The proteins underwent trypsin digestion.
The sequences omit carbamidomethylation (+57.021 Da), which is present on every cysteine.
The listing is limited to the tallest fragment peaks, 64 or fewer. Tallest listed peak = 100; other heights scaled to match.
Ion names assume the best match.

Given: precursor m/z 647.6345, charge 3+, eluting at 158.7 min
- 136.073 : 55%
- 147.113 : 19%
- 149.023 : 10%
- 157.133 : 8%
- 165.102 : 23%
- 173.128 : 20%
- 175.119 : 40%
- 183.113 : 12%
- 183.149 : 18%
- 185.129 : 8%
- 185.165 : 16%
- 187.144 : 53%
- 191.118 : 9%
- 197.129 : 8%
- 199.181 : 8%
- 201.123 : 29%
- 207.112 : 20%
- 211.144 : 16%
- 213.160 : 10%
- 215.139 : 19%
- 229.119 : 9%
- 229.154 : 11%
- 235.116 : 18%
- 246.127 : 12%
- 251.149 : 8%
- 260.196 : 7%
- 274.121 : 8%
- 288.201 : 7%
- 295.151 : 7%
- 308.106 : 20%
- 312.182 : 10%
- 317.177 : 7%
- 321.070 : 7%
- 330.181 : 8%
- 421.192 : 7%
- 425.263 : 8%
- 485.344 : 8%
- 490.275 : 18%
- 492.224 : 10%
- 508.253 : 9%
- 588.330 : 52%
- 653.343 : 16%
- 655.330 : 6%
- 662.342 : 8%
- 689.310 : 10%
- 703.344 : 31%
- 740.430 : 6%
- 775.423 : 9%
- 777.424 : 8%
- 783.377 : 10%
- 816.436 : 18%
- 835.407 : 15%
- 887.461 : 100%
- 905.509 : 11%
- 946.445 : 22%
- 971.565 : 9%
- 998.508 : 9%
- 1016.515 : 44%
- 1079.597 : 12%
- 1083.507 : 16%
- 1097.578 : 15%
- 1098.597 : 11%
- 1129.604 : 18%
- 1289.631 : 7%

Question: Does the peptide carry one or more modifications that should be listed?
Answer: No, there is none to report.

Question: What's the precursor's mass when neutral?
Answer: The calculation (m/z − 1.00728) × 3 returns 1939.882 Da.

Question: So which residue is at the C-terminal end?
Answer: Arginine, written R.

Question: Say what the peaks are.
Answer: 175.12 [y_1 +R]; 312.18 [y_2 +H]; 425.26 [y_3 +L]; 588.33 [y_4 +Y]; 703.34 [y_5 +D]; 816.44 [y_6 +L]; 887.46 [y_7 +A]; 1016.52 [y_8 +E]; 1129.60 [y_9 +I]; 1289.63 [y_10 +C]; 308.11 [b_2 +FC]; 421.19 [b_3 +L]; 492.22 [b_4 +A]; 295.15 [y_2-NH3]; 998.51 [y_8-H2O]; 157.13 [internal LA-CO]; 185.13 [internal LA]; 201.12 [internal LD-CO]; 229.12 [internal LD]; 246.13 [internal CL-CO]; 251.15 [internal LH]; 274.12 [internal CL]; 321.07 [internal CC]; 136.07 [imm. Y]

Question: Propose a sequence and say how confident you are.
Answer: FCLACCIEALDYLHR [very strong]

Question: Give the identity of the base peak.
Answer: You are looking at y_7 at m/z 887.461, which corresponds to the last 7 residues (ALDYLHR), charge 1+.

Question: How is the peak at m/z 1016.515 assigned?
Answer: Peak m/z 1016.515 -> y_8: the last 8 residues (EALDYLHR), charge 1+.

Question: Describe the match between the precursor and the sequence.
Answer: Calculation gives m/z 647.6320, hence an error of +3.8 ppm.

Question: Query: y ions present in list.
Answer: y1, y2, y3, y4, y5, y6, y7, y8, y9 and y10.